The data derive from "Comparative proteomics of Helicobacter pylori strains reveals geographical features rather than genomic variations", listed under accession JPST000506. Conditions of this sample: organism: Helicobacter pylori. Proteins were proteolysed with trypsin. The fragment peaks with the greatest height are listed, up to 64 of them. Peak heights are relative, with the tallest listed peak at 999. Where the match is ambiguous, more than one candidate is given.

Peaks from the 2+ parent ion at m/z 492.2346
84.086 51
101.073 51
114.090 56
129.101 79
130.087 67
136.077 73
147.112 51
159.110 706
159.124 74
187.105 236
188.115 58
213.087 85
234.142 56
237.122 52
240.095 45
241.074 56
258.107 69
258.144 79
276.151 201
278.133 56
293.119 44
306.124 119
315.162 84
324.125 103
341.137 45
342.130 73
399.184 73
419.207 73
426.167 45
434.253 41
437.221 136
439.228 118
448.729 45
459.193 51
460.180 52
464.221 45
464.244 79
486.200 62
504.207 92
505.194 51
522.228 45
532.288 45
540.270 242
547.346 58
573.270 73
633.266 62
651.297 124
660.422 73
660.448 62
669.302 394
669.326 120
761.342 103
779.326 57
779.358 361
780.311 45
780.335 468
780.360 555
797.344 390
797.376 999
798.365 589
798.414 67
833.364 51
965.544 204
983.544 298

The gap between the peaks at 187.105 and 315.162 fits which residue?
A gap of 128.057 fits glutamine (Q), residue mass 128.059.

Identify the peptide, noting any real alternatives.
SVQETYEK
Match confidence: 0.99
Also possible: none found

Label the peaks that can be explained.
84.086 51 unassigned
101.073 51 unassigned
114.090 56 unassigned
129.101 79 y1-H2O
130.087 67 y1-NH3
136.077 73 Imm-Y
147.112 51 y1
159.110 706 a2
159.124 74 unassigned
187.105 236 b2
188.115 58 unassigned
213.087 85 unassigned
234.142 56 unassigned
237.122 52 unassigned
240.095 45 int(QE-H2O)
241.074 56 unassigned
258.107 69 int(QE)
258.144 79 y2-H2O
276.151 201 y2
278.133 56 unassigned
293.119 44 unassigned
306.124 119 unassigned
315.162 84 b3
324.125 103 unassigned
341.137 45 unassigned
342.130 73 unassigned
399.184 73 y6++
419.207 73 unassigned
426.167 45 unassigned
434.253 41 unassigned
437.221 136 unassigned
439.228 118 y3
448.729 45 y7++
459.193 51 unassigned
460.180 52 unassigned
464.221 45 unassigned
464.244 79 unassigned
486.200 62 unassigned
504.207 92 unassigned
505.194 51 unassigned
522.228 45 unassigned
532.288 45 unassigned
540.270 242 y4
547.346 58 unassigned
573.270 73 unassigned
633.266 62 unassigned
651.297 124 y5-H2O
660.422 73 unassigned
660.448 62 unassigned
669.302 394 y5
669.326 120 unassigned
761.342 103 unassigned
779.326 57 unassigned
779.358 361 y6-H2O
780.311 45 unassigned
780.335 468 y6-NH3
780.360 555 unassigned
797.344 390 unassigned
797.376 999 y6
798.365 589 unassigned
798.414 67 unassigned
833.364 51 unassigned
965.544 204 unassigned
983.544 298 unassigned

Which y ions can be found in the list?
y1, y2, y3, y4, y5, y6 and y7.

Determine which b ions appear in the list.
b2 and b3.

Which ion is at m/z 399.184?
You are looking at y6++ at m/z 399.184, which corresponds to the last 6 residues (QETYEK), charge 2+.